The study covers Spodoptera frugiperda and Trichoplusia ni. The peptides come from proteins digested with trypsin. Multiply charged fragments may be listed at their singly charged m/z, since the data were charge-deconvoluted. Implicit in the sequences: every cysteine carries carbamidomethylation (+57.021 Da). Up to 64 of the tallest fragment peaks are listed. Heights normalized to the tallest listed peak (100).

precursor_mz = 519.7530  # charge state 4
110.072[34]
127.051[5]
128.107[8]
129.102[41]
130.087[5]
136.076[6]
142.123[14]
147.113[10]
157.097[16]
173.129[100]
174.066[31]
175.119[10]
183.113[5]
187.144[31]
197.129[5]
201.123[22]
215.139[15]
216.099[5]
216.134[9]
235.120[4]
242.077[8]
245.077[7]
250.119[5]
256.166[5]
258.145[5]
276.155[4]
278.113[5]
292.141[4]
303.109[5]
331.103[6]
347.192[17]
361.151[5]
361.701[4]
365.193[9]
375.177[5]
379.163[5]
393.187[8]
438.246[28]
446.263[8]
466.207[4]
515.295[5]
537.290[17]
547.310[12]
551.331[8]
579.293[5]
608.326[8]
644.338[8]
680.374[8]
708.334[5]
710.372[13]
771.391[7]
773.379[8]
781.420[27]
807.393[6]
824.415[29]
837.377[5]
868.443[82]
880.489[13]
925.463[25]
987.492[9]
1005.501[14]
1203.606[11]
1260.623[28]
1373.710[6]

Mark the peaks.
y1 +R = 175.119, y4 +PHQ = 537.290, y5 +A = 608.326, y6 +Y = 771.391, y7 +P = 868.443, y8 +H = 1005.501, y10 +PT = 1203.606, y11 +G = 1260.623, y12 +I = 1373.710, b2 +TV = 201.123, b3 +G = 258.145, b2-H2O = 183.113, a2 = 173.129, VG-CO internal = 129.102, VG internal = 157.097, HP internal = 235.120, DE internal = 245.077, GPTH internal = 393.187, Imm-H = 110.072, Imm-Y = 136.076

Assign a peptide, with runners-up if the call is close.
TVGSDENIGPTHPYAPHQR [confident]

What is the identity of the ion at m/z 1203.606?
m/z 1203.606 is identified as y10, representing the last 10 residues (PTHPYAPHQR), charge 1+.